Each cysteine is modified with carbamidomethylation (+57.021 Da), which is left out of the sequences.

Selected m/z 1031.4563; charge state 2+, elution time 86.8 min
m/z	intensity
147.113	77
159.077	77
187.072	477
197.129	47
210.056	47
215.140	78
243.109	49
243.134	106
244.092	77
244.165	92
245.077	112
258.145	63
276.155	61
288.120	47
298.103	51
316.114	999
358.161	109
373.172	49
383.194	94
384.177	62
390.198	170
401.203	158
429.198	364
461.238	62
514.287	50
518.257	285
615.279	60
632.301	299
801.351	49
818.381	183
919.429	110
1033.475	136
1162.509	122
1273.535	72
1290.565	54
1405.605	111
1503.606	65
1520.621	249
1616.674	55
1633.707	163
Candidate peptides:
1) ADEILDDQENTWNGANEK (prob. 99%)
Formula: C85H128N24O36
Calculated mass: 2060.8923 Da
Error: +2.8 ppm
Intensity explained: 93%
Backbone bonds with an ion: 16 of 17
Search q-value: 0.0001
Residues whose order the peaks leave open: A1-D2
Peak annotations: y1 at 147.113 | a2 at 159.077 | b2 at 187.072 | int. EI-28 at 215.140 | int. NGA at 243.109 | int. EI at 243.134 | int. DQ at 244.092 | int. DE at 245.077 | y2-18 at 258.145 | y2 at 276.155 | a3 at 288.120 | b3-18 at 298.103 | b3 at 316.114 | int. DEI at 358.161 | y3-17 at 373.172 | y3 at 390.198 | a4 at 401.203 | b4 at 429.198 | y4 at 461.238 | y5 at 518.257 | y6-17 at 615.279 | y6 at 632.301 | y7-17 at 801.351 | y7 at 818.381 | y8 at 919.429 | y9 at 1033.475 | y10 at 1162.509 | y11-17 at 1273.535 | y11 at 1290.565 | y12 at 1405.605 | y13-17 at 1503.606 | y13 at 1520.621 | y14-17 at 1616.674 | y14 at 1633.707

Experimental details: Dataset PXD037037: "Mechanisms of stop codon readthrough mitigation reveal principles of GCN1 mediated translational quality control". The study's record names Caenorhabditis elegans and Homo sapiens. The digestion used trypsin. How were the spectra acquired? On Q Exactive HF, using HCD.